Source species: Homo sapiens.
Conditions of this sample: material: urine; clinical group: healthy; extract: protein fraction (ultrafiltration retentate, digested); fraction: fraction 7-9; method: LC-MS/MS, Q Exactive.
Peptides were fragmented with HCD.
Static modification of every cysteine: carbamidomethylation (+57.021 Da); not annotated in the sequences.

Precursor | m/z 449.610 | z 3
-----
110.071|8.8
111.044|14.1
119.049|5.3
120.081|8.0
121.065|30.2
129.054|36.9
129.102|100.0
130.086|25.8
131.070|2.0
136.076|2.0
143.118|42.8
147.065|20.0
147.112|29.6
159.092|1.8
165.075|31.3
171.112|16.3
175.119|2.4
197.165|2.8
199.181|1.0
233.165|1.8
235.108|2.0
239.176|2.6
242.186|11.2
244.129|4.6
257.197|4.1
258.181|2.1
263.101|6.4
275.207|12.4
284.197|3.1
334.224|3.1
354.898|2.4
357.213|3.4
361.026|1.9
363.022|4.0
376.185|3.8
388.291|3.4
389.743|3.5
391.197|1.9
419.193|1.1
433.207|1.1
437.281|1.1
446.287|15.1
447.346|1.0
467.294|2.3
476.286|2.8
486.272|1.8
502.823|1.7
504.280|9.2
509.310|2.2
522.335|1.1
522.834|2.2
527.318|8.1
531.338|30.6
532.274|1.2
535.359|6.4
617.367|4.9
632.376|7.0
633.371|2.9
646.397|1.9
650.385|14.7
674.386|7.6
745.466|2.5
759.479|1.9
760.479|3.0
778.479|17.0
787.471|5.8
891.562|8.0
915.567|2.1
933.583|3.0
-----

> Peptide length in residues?
Number of residues: 11.

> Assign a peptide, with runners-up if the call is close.
#1 ERGLLKDFLKK: high

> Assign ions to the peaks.
m/z 147.112: y1
m/z 275.207: y2
m/z 388.291: y3
m/z 535.359: y4
m/z 650.385: y5
m/z 778.479: y6
m/z 389.743: y6++
m/z 891.562: y7
m/z 446.287: y7++
m/z 502.823: y8++
m/z 531.338: y9++
m/z 129.102: y1-H2O
m/z 130.086: y1-NH3
m/z 257.197: y2-H2O
m/z 258.181: y2-NH3
m/z 632.376: y5-H2O
m/z 437.281: y7-H2O++
m/z 522.335: y9-H2O++
m/z 284.197: internal GLL
m/z 357.213: internal LKD
m/z 376.185: internal DFL
m/z 391.197: internal KDF
m/z 504.280: internal LKDF
m/z 120.081: imm. F

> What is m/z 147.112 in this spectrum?
The identity of the m/z 147.112 peak is y1: the last residue (K), charge 1+.

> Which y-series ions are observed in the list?
y1, y2, y3, y4, y5, y6, y7, y8 and y9.

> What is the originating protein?
Pepsin A-4 (PGA4, P0DJD7), residues 34 to 44 (shared; other genes: 2).